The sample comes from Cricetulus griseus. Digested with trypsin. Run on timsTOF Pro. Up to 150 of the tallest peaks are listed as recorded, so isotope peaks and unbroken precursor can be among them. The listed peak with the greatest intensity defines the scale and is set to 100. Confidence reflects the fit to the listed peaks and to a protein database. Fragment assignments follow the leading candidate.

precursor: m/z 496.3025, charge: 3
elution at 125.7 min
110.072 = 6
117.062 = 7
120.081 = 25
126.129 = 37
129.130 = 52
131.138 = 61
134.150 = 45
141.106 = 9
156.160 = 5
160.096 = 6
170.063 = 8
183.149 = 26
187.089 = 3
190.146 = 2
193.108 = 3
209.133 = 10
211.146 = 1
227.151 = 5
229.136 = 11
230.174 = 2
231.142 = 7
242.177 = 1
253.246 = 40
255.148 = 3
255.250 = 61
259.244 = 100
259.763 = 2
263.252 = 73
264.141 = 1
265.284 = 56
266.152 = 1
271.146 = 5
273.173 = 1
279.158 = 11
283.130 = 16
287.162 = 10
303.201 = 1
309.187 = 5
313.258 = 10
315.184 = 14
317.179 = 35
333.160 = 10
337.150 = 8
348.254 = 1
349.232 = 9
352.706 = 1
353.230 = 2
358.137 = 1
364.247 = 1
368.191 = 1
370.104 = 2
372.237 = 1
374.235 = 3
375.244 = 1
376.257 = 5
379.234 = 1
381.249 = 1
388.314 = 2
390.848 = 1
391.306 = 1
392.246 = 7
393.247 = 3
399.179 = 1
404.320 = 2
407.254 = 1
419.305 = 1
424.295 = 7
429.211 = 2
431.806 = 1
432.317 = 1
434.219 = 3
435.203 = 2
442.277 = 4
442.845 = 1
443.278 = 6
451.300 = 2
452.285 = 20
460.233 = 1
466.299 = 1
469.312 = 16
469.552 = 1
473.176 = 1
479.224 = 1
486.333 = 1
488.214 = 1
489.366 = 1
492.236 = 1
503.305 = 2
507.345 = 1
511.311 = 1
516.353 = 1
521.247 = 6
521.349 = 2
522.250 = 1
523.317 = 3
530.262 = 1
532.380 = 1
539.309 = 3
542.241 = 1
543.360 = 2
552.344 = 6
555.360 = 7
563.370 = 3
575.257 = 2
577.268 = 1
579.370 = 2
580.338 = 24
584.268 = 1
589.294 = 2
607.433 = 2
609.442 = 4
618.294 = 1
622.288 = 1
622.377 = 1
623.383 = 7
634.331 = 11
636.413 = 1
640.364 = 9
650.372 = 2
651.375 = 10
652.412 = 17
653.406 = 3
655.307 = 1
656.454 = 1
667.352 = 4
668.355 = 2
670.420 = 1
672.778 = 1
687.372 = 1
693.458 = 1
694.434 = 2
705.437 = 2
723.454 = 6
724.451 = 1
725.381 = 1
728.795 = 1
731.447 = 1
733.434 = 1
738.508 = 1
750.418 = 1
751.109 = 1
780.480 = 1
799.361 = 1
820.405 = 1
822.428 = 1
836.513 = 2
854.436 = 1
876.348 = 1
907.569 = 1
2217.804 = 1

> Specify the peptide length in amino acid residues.
11 residues.

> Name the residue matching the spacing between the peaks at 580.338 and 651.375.
Gap 71.037: alanine (A), residue mass 71.037.

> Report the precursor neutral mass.
Computed: 1485.886 Da. Method: (m/z − 1.00728) × 3.

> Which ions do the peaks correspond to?
immonium F at 120.081, reporter at 126.129, reporter at 129.130, reporter at 131.138, reporter at 134.150, y2-NH3 at 255.148, y3-H2O at 353.230, y4 at 442.277, b1 at 452.285, a2 at 552.344, y5 at 555.360, b2 at 580.338, a3 at 623.383, b3 at 651.375, y6 at 652.412, y7 at 723.454, y7 M+1 at 724.451, y9 at 907.569

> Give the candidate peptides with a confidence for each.
1. [+304.2071]-FQAIAPLAVPR	90%

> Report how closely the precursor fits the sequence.
m/z calculated: 496.3070. Resulting error: -9.1 ppm.

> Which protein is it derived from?
Membrane-associated phosphatidylinositol transfer protein 1 (Pitpnm1, G3I3Z0), residues 748 to 758.

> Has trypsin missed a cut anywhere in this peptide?
No missed sites.

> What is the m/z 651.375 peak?
m/z 651.375 corresponds to b3, i.e. the first 3 residues (FQA), charge 1+.